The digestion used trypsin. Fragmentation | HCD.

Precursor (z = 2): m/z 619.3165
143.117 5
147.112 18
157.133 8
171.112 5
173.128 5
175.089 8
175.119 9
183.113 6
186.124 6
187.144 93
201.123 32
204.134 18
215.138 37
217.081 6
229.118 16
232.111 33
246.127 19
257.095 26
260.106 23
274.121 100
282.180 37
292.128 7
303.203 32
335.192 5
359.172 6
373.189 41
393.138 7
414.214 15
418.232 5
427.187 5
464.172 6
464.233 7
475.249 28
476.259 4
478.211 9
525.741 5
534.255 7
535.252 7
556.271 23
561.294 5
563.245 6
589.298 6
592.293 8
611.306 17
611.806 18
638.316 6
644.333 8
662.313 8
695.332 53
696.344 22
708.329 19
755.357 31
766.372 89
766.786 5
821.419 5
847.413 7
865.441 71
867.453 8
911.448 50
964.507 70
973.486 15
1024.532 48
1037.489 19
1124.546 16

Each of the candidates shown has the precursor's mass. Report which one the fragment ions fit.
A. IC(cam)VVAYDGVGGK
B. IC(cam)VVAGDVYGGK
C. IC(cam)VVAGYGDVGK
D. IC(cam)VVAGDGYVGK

Option C.

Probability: 99%
Ion assignments: 147.112 (y1) | 204.134 (y2) | 303.203 (y3) | 418.232 (y4) | 475.249 (y5) | 638.316 (y6) | 695.332 (y7) | 766.372 (y8) | 865.441 (y9) | 964.507 (y10) | 1124.546 (y11) | 274.121 (b2) | 373.189 (b3) | 186.124 (y2-H2O) | 246.127 (a2) | 143.117 (int VA-CO) | 171.112 (int VA) | 232.111 (int C(cam)V-CO) | 260.106 (int C(cam)V) | 292.128 (int AGY) | 359.172 (int C(cam)VV) | 393.138 (int GYGD)
Probably mixed in: TILGVYQETSK, charge 2, m/z 619.84; its peaks: 215.138 (b2) | 335.192 (y3) | 464.233 (y4) | 592.293 (y5) | 755.357 (y6) | 911.448 (y8) | 1024.532 (y9)